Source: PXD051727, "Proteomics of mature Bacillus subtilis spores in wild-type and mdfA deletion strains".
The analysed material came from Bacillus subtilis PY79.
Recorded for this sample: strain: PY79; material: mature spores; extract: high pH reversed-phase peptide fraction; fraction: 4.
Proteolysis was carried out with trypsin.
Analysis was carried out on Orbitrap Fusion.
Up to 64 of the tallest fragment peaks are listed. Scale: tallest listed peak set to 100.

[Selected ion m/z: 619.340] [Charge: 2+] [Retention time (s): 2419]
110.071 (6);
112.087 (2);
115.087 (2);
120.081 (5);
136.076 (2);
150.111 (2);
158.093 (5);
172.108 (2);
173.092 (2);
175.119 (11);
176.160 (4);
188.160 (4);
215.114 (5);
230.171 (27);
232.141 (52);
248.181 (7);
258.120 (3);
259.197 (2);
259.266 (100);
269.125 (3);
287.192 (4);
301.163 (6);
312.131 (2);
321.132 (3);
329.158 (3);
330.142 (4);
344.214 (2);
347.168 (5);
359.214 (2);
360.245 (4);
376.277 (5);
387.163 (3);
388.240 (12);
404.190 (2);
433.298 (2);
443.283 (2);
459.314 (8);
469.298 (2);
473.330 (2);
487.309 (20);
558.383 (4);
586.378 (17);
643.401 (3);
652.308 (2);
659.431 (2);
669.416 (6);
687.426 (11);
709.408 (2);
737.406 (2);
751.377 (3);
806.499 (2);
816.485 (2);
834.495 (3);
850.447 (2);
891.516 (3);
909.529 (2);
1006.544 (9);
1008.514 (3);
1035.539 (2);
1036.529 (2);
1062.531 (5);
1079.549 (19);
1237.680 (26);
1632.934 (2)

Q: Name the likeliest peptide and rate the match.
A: [+229.1629]-GTVVTFGDGR
Estimated confidence: 0.99

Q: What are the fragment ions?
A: 112.087 is immonium R-NH3, 120.081 is immonium F, 158.093 is y1-NH3, 175.119 is y1, 215.114 is y2-NH3, 230.171 is whole tag, 232.141 is y2, 259.197 is a1, 287.192 is b1, 329.158 is y3-H2O, 330.142 is y3-NH3, 347.168 is y3, 360.245 is a2, 387.163 is y4-NH3, 388.240 is b2, 404.190 is y4, 459.314 is a3, 469.298 is b3-H2O, 487.309 is b3, 558.383 is a4, 586.378 is b4, 652.308 is y6, 659.431 is a5, 669.416 is b5-H2O, 687.426 is b5, 751.377 is y7, 806.499 is a6, 816.485 is b6-H2O, 834.495 is b6, 850.447 is y8, 891.516 is b7, 1006.544 is b8, 1237.680 is precursor

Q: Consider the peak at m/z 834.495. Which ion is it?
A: What appears at m/z 834.495 is b6, namely the first 6 residues (GTVVTF), charge 1+.

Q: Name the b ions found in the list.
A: b1, b2, b3, b4, b5, b6, b7 and b8.

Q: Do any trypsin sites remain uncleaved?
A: No site was missed.

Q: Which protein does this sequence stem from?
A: S-adenosylmethionine:tRNA ribosyltransferase-isomerase (queA, O32054), residues 105 to 114.